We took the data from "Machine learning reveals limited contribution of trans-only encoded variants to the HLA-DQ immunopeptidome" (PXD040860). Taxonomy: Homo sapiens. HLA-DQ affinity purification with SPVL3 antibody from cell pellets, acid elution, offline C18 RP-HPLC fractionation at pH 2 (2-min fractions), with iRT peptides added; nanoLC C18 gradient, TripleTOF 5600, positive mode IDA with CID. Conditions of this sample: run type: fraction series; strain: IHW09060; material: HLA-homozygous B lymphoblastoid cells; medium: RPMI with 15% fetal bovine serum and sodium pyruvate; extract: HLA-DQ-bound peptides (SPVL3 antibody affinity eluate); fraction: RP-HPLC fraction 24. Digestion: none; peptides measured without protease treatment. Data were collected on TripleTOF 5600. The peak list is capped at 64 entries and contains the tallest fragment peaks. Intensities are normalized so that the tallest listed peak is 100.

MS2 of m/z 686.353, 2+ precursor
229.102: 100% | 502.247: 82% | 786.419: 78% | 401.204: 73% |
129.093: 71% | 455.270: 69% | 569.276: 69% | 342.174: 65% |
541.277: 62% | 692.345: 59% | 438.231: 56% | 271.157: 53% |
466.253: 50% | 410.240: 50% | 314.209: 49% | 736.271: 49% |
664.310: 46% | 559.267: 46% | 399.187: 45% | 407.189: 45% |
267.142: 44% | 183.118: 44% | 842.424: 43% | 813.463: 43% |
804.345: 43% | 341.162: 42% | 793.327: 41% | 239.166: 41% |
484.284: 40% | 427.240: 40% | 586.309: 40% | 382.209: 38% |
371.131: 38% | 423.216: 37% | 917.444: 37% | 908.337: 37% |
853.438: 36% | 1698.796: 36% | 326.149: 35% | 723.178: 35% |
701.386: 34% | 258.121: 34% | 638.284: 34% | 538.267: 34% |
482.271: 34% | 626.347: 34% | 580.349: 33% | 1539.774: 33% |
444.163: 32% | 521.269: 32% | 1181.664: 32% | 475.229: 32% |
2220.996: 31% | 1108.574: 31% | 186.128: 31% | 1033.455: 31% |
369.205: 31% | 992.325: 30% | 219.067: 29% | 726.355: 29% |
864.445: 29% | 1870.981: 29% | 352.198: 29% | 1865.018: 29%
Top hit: GGNLLMNIGPTLDG
Reliability: 99%
Explained intensity: 31%; Backbone bonds with an ion: 7 of 13; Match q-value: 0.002; Protein: Plasma alpha-L-fucosidase (FUCA2, Q9BTY2); Location: 330-343; Organism: Homo sapiens; Neutral mass: 1370.691 Da; Stretches of unproven order: G1-N3, N7-I8, P10-L12, D13-G14
Peaks accounted for: b3+ = 229.102 | y5+ = 502.247 | y8+ = 786.419 | b5+ = 455.270 | b6-NH3+ = 569.276 | b4+ = 342.174 | y6-H2O+ = 541.277 | b5-NH3+ = 438.231 | y6+ = 559.267 | b8+ = 813.463 | b6+ = 586.309 | int. NIGP = 382.209 | y9+ = 917.444 | b9-NH3+ = 853.438 | b12+ = 1181.664